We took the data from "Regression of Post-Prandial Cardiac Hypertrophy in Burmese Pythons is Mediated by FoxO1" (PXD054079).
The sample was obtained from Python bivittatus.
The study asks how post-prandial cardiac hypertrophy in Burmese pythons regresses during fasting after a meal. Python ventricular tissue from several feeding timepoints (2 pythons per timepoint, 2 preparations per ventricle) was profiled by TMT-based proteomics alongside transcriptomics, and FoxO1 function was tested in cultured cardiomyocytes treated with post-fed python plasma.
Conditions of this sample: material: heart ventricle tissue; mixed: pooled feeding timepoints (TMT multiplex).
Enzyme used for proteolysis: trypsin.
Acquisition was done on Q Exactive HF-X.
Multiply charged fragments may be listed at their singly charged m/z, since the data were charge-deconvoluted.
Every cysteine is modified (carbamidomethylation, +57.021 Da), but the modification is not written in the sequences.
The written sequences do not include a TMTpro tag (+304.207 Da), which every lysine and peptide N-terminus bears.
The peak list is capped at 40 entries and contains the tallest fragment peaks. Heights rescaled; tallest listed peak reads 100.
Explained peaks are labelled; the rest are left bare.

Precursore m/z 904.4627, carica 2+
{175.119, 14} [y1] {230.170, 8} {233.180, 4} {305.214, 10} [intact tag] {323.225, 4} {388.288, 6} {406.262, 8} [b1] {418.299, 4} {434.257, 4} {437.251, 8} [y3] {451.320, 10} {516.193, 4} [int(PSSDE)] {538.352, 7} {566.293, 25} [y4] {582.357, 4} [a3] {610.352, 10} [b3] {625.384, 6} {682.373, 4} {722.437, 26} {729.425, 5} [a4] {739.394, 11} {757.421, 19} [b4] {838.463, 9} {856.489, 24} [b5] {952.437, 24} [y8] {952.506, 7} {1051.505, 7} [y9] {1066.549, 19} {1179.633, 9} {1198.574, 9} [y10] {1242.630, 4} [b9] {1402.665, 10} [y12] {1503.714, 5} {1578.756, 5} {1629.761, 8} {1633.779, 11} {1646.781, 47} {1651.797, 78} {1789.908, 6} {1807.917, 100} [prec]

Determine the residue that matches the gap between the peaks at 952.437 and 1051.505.
A difference of 99.068 is observed; it matches valine (V), residue mass 99.068.

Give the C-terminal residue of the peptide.
Arginine (R)

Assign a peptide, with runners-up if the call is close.
TGFFVPSSDEYVR 0.99

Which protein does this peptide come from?
Inactive hydroxysteroid dehydrogenase-like protein 1 (HSDL1, A0A9F5N155), residues 265 to 277.

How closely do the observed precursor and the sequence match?
theoretical_mz=904.4629; error=-0.3 ppm.

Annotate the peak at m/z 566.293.
The peak at m/z 566.293 is y4: the last 4 residues (EYVR), charge 1+.

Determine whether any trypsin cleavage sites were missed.
None.